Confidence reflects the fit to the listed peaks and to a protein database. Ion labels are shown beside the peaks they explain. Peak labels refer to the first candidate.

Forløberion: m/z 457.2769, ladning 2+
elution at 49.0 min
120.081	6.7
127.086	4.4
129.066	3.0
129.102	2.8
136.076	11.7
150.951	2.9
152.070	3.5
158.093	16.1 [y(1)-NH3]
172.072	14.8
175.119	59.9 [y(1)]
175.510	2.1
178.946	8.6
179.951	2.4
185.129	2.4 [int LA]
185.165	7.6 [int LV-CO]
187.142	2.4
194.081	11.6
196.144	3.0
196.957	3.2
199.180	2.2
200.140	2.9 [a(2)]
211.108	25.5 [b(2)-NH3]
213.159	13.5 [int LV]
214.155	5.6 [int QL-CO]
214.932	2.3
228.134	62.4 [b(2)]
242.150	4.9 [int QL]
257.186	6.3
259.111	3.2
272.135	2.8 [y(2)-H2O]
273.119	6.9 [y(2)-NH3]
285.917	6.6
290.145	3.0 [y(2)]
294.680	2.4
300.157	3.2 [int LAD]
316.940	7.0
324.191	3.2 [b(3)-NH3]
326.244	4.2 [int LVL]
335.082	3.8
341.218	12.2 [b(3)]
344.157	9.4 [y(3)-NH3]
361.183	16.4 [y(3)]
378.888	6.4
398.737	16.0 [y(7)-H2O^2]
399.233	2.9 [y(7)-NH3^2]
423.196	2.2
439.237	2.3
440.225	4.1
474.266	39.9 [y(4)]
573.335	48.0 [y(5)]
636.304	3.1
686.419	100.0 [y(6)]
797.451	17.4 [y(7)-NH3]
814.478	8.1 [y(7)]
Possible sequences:
1) VQLVLADR (prob. 99%)
Mods: none; Elemental formula: C40H72N12O12; Intensity explained: 79%; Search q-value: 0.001; Protein: Uncharacterized protein (PTSG_10028, F2UPA7); Residues: 2018-2025; Measured neutral mass: 912.539 Da

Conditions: Proteins were cut into peptides with trypsin.